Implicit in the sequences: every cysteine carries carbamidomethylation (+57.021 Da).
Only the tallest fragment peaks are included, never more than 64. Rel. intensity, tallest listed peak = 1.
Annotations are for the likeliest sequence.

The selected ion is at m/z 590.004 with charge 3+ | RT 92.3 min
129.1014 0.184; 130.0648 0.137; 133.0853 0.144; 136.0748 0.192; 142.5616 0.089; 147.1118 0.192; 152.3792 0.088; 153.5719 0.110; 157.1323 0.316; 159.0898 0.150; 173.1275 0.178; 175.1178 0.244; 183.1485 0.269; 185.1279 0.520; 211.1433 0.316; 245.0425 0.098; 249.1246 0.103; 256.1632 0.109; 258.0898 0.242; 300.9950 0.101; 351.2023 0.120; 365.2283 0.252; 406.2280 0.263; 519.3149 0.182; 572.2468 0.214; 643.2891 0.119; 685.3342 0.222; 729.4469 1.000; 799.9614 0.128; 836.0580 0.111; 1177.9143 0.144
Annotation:
| m/z | ion |
|---|---|
| 129.1014 | y1-H2O |
| 147.1118 | y1 |
| 157.1323 | a2 |
| 183.1485 | internal-PL-CO |
| 185.1279 | b2 |
| 211.1433 | internal-PL |
| 256.1632 | b3 |
| 258.0898 | internal-PC |
| 365.2283 | y7 2+ |
| 406.2280 | y4 |
| 519.3149 | y5 |
| 572.2468 | internal-PCLSN |
| 685.3342 | internal-PCLSNI |
| 729.4469 | y7 |
Candidates:
1) ALAPCLSNIVPLISATK	strong
Molecular formula: C79H138N20O23S | Calculated mass: 1766.9964 Da | Bond coverage: 6 of 16 | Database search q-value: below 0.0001 | Protein match: Glycerol-3-phosphate dehydrogenase [NAD(P)+] (gpsA, A0A0K2G7I1) | Residues: 95-111 | Organism: Nitrospira moscoviensis | Residues whose order the peaks leave open: A1-L2, P4-V10, P11-L12, S14-T16

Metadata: The sample material stems from Nitrospira moscoviensis. Recorded for this sample: run type: fraction series; strain: M-1; genome: NZ_CP011801.1; material: cells; medium: NOB mineral salts medium with nitrite; setting: membrane bioreactor, steady state; extract: soluble protein fraction, high pH reversed-phase fractionated; fraction: high pH fraction 8. The peptides result from digestion with trypsin. Acquisition instrument: Q Exactive.